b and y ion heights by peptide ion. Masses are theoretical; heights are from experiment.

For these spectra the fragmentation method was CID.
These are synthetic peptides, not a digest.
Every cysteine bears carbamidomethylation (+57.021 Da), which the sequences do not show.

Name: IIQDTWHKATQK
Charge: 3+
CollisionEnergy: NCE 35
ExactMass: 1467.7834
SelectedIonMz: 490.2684
#mass/charge	rel. int.	annotation
147.113	1	y1+
227.175	8	b2+
275.171	1	y2+
288.179	1	y5++
355.234	1	b3+
356.709	1	y6++
376.219	1	y3+
447.256	1	y4+
449.748	1	y7++
470.261	1	b4+
500.272	3	y8++
511.775	1	b8++
547.293	1	b9++
557.786	6	y9++
571.309	1	b5+
575.351	1	y5+
597.817	1	b10++
621.815	100	y10++
661.846	1	b11++
678.357	11	y11++
712.410	1	y6+
757.388	1	b6+
894.447	1	b7+
898.489	1	y7+
999.537	1	y8+
1022.542	1	b8+
1114.564	1	y9+
1194.627	1	b10+

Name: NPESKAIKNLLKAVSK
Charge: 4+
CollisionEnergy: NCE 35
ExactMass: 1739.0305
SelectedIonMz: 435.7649
#mass/charge	rel. int.	annotation
147.113	1	y1+
167.110	1	y3++
178.120	1	y5+++
202.629	1	y4++
212.103	1	b2+
234.145	1	y2+
253.509	1	y7+++
266.676	1	y5++
278.640	1	b5++
290.168	1	b8+++
314.158	1	b6++
323.218	1	y6++
328.182	1	b9+++
333.213	1	y3+
334.222	1	y9+++
341.146	1	b3+
370.701	1	b7++
371.917	2	y10+++
379.760	1	y7++
395.596	6	y11+++
404.250	6	y4+
436.782	1	y8++
438.294	1	y12+++
446.270	1	b12+++
467.305	10	y13+++
491.769	1	b9++
500.829	4	y9++
502.972	1	b14+++
510.319	38	y14+++
531.982	10	b15+++
532.345	10	y5+
542.670	100	y15+++
548.311	2	b10++
556.273	1	b5+
557.371	2	y10++
592.890	2	y11++
604.854	1	b11++
627.310	1	b6+
645.429	1	y6+
656.937	1	y12++
668.901	1	b12++
700.453	2	y13++
704.420	1	b13++
740.394	1	b7+
753.954	1	b14++
758.513	1	y7+
764.975	1	y14++
797.470	1	b15++
813.501	1	y15++
868.489	1	b8+
872.556	1	y8+
982.532	1	b9+
1095.616	1	b10+
1208.700	1	b11+

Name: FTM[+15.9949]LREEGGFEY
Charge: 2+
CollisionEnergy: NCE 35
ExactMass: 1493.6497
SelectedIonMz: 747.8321
#mass/charge	rel. int.	annotation
249.123	3	b2+
311.124	6	y2+
396.159	3	b3+
458.192	3	y3+
462.218	1	b7++
490.729	1	b8++
509.243	3	b4+
515.214	2	y4+
519.240	4	b9++
550.256	1	y9++
572.235	7	y5+
592.774	13	b10++
623.774	3	y10++
657.295	100	b11++
665.344	12	b5+
674.298	3	y11++
701.278	4	y6+
794.387	9	b6+
830.320	3	y7+
923.429	26	b7+
980.451	10	b8+
986.421	7	y8+
1037.472	13	b9+
1099.505	5	y9+
1184.541	31	b10+
1246.541	4	y10+
1313.583	4	b11+
1347.589	1	y11+

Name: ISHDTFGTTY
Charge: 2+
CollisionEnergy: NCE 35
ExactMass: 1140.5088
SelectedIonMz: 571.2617
#mass/charge	rel. int.	annotation
182.081	28	y1+
201.123	1	b2+
283.129	66	y2+
338.182	3	b3+
351.166	1	b6++
379.677	1	b7++
384.177	7	y3+
430.201	12	b8++
441.198	11	y4+
453.209	9	b4+
480.725	86	b9++
554.257	75	b5+
588.266	10	y5+
689.314	5	y6+
701.325	39	b6+
758.347	16	b7+
804.341	2	y7+
859.394	100	b8+
941.400	1	y8+
960.442	64	b9+
1028.432	2	y9+

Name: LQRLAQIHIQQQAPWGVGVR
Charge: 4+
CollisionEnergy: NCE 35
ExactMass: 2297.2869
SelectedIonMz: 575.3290
#mass/charge	rel. int.	annotation
166.108	1	y3++
175.119	1	y1+
242.150	1	b2+
244.153	1	y5++
256.171	2	b4++
274.187	1	y2+
331.209	5	y3+
337.193	1	y6++
355.719	1	b6++
358.557	1	b9+++
385.719	77	y7++
401.244	1	b10+++
412.261	1	b7++
421.238	4	y8++
430.277	3	y4+
443.930	3	b11+++
485.267	1	y9++
487.299	73	y5+
510.295	100	b13+++
530.295	1	y14+++
542.646	5	b14+++
549.296	1	y10++
582.372	1	b5+
596.660	1	y16+++
601.362	1	b10++
604.672	2	b15+++
613.325	1	y11++
623.680	7	b16+++
634.355	1	y17+++
656.702	5	b17+++
665.391	3	b11++
673.378	5	y6+
675.710	1	b18+++
686.389	1	y18+++
708.732	1	b19+++
710.431	1	b6+
729.420	33	b12++
738.397	1	y13++
764.939	90	b13++
770.431	55	y7+
813.465	1	b14++
823.515	1	b7+
841.468	2	y8+
894.487	1	y16++
906.505	1	b15++
960.574	1	b8+
969.526	1	y9+
984.550	2	b17++
1062.595	1	b19++
1073.658	1	b9+
1201.716	1	b10+

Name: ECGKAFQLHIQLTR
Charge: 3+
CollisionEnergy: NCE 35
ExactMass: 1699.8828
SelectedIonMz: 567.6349
#mass/charge	rel. int.	annotation
175.119	4	y1+
195.129	1	y3++
238.102	3	b4++
259.158	2	y4++
276.167	8	y2+
290.081	7	b2+
315.700	3	y5++
347.102	5	b3+
347.155	5	b6++
384.230	41	y6++
389.251	16	y3+
411.184	2	b7++
440.772	17	y7++
467.726	4	b8++
475.197	6	b4+
504.801	17	y8++
517.309	81	y4+
536.256	18	b9++
546.234	7	b5+
578.335	37	y9++
592.798	8	b10++
613.854	65	y10++
630.393	100	y5+
656.827	5	b11++
677.901	13	y11++
693.302	4	b6+
706.412	97	y12++
713.369	8	b12++
763.893	7	b13++
767.452	37	y6+
786.427	8	y13++
821.361	2	b7+
880.536	8	y7+
934.445	6	b8+
1008.595	1	y8+
1071.504	1	b9+
1155.663	1	y9+
1226.700	1	y10+

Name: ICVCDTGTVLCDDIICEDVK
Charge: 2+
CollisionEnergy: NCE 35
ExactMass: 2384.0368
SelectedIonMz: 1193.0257
#mass/charge	rel. int.	annotation
361.208	2	y3+
373.190	1	b3+
490.251	3	y4+
533.221	4	b4+
648.248	5	b5+
650.281	28	y5+
690.313	1	y11++
739.847	1	y12++
749.296	4	b6+
763.365	22	y6+
790.371	1	y13++
806.317	2	b7+
869.405	1	y15++
876.450	8	y7+
907.365	5	b8+
991.477	11	y8+
1006.433	19	b9+
1006.934	19	y17++
1056.468	10	y18++
1106.503	18	y9+
1119.517	12	b10+
1136.484	3	y19++
1266.534	55	y10+
1279.548	3	b11+
1379.618	100	y11+
1394.575	4	b12+
1478.687	22	y12+
1509.602	3	b13+
1579.734	10	y13+
1622.686	7	b14+
1636.756	23	y14+
1735.770	11	b15+
1737.803	12	y15+
1852.830	7	y16+
1895.801	1	b16+

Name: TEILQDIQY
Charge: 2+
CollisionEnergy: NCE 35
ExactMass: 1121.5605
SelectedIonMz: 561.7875
#mass/charge	rel. int.	annotation
182.081	42	y1+
231.098	7	b2+
310.140	29	y2+
344.182	11	b3+
423.224	13	y3+
457.266	38	b4+
538.251	81	y4+
585.324	67	b5+
666.309	21	y5+
700.351	20	b6+
779.393	11	y6+
813.435	48	b7+
892.477	3	y7+
941.494	100	b8+
1021.520	1	y8+